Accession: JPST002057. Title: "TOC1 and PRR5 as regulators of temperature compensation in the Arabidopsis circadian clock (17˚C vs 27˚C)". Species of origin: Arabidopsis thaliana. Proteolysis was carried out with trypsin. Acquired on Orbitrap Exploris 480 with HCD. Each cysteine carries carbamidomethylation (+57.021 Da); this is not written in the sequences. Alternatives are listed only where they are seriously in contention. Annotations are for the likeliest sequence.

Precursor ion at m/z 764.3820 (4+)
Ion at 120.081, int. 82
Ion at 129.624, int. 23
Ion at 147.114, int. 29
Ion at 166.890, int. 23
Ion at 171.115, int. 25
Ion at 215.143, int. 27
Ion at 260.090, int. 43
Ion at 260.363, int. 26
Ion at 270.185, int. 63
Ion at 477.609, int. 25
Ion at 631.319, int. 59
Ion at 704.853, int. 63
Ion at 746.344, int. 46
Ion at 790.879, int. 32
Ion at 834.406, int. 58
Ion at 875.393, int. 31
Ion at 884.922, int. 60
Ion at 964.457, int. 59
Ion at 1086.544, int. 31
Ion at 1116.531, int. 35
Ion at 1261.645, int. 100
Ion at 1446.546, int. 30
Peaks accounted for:
m/z 147.11: y(1)
m/z 964.46: y(9)
m/z 1261.65: y(12)
m/z 631.32: y(12)^2
m/z 704.85: y(13)^2
m/z 790.88: y(15)^2
m/z 834.41: y(16)^2
m/z 884.92: y(17)^2
m/z 171.12: b(2)
m/z 270.19: b(3)
m/z 1086.54: b(11)
m/z 260.09: internal-SGD
m/z 120.08: Imm-F
Candidates:
1. LGVAPSKNDGFSLTSGDFPSLGAEKDTSEK, probability 90%
Modifications: none | Formula: C132H208N34O49 | Calculated monoisotopic mass: 3053.4829 Da | Precursor error: +5.2 ppm | Share of listed intensity explained: 73% | Cleavages seen: 10 of 29 | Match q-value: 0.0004 | Observed mass: 3053.499 Da | Residues the ladder does not order: L1-G2, A4-F11, S12-L13, G16-D17, P19-L21, G22-E29